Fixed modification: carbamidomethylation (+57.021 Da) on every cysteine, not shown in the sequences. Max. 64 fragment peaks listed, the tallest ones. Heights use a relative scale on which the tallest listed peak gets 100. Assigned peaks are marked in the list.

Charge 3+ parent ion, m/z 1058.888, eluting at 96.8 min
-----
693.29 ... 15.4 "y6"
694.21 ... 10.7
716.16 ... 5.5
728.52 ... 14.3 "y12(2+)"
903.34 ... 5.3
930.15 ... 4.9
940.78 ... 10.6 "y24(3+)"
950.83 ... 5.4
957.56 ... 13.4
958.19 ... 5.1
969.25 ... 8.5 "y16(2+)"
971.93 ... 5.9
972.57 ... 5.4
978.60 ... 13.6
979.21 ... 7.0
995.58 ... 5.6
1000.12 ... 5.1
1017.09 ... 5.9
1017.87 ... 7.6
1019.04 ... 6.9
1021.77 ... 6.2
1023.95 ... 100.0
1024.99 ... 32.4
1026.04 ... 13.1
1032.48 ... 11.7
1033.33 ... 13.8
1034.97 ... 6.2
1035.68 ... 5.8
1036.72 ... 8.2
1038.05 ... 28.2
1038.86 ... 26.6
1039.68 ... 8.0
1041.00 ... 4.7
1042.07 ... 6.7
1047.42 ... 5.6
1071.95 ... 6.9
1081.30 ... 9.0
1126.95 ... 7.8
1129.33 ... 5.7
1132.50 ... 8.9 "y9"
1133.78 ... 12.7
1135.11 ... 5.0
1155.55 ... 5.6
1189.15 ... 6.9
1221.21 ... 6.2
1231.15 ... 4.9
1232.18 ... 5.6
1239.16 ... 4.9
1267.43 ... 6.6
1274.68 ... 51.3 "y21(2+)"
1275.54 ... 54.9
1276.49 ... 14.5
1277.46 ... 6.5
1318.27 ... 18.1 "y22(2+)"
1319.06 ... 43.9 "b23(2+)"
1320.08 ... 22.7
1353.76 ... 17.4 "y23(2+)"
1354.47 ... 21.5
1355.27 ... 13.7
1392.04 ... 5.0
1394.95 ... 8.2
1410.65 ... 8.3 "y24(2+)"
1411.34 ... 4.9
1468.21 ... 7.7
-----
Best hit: IEILASPWSQLCSAYPILYYLPGIHNR
ID confidence: 0.90
Chemical formula: C149H224N36O39S
Backbone bonds with an ion: 9 of 26
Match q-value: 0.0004

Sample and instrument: Conditions of this sample: material: liver. Digested with trypsin. Ion dissociation was performed by CID. MS2 resolution: low (0.5 m/z tolerance).